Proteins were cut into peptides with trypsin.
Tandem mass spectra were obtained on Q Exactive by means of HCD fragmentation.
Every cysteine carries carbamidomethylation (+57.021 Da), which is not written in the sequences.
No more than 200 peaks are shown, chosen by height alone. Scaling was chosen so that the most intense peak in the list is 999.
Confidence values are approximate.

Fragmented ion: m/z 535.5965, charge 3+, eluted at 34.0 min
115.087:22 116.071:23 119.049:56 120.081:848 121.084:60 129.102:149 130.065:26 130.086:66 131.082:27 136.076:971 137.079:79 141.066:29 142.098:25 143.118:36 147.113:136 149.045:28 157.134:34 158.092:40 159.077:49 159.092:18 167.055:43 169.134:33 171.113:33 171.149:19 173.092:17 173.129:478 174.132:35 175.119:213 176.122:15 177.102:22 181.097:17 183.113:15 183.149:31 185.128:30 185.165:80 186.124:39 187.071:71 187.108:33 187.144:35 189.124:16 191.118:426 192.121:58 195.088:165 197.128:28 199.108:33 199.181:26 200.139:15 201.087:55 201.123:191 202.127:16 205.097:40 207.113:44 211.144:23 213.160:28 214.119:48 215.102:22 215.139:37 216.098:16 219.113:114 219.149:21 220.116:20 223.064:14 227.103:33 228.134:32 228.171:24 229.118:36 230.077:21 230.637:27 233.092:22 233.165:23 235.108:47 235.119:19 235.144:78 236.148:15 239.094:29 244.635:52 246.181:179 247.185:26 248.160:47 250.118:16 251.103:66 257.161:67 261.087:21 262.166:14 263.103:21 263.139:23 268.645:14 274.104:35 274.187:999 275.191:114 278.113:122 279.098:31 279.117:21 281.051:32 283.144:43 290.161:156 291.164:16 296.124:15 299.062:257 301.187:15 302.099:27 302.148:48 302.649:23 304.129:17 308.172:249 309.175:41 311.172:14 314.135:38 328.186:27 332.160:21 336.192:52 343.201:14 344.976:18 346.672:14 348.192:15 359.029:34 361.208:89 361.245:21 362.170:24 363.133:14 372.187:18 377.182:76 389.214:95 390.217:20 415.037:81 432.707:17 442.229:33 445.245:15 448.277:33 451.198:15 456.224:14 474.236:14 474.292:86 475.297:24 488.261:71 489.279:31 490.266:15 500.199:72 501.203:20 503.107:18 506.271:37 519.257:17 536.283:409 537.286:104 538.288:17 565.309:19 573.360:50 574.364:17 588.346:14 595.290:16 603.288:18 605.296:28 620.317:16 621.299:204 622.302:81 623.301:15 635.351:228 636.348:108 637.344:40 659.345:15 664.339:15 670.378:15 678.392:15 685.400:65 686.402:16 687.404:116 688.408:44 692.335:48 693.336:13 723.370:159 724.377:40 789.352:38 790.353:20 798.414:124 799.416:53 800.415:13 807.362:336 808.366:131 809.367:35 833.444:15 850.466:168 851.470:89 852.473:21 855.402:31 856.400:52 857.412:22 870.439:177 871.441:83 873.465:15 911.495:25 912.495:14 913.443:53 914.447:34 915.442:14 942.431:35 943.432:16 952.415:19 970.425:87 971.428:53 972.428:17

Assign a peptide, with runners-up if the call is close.
HGLPTDADYVFDVR
Match probability: 0.99

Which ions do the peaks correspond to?
120.081 Imm-F, 121.084 Imm-F isotope, 136.076 Imm-Y, 137.079 Imm-Y isotope, 143.118 int(GL-CO), 158.092 y1-NH3, 159.077 int(DA-CO), 171.113 int(GL), 175.119 y1, 176.122 y1 isotope, 181.097 int(PT-H2O), 183.149 int(LP-CO), 187.071 int(DA), 187.108 int(DV-CO), 195.088 b2, 199.108 int(PT), 211.144 int(LP), 215.102 int(DV), 235.108 int(FD-CO), 235.144 int(YV-CO), 236.148 int(YV-CO) isotope, 244.635 b5-H2O++, 251.103 int(DY-CO), 257.161 y2-NH3, 263.103 int(FD), 263.139 int(YV), 268.645 y4++, 274.187 y2, 275.191 y2 isotope, 279.098 int(DY), 290.161 b3-H2O, 291.164 b3-H2O isotope, 296.124 int(PTD-H2O), 302.099 int(DAD), 302.148 b6-H2O++, 302.649 b6-H2O++ isotope, 308.172 b3, 309.175 b3 isotope, 314.135 int(PTD), 346.672 b7++, 362.170 int(VFD), 372.187 y3-NH3, 389.214 y3, 390.217 y3 isotope, 488.261 b5-H2O, 500.199 int(PTDAD), 501.203 int(PTDAD) isotope, 506.271 b5, 519.257 y4-NH3, 603.288 b6-H2O, 621.299 b6, 622.302 b6 isotope, 623.301 b6 2nd isotope, 635.351 y5, 664.339 a7, 692.335 b7, 693.336 b7 isotope, 789.352 b8-H2O, 790.353 b8-H2O isotope, 798.414 y6, 799.416 y6 isotope, 800.415 y6 2nd isotope, 807.362 b8, 808.366 b8 isotope, 809.367 b8 2nd isotope, 913.443 y7, 914.447 y7 isotope, 915.442 y7 2nd isotope, 942.431 a9, 943.432 a9 isotope, 952.415 b9-H2O, 970.425 b9, 971.428 b9 isotope, 972.428 b9 2nd isotope
Likely also present: AFYNVIDVK/2 at m/z 534.79, with 147.113 y1, 219.113 b2, 246.181 y2, 361.208 y3, 474.292 y4, 573.360 y5, 595.290 b5, 687.404 y6, 850.466 y7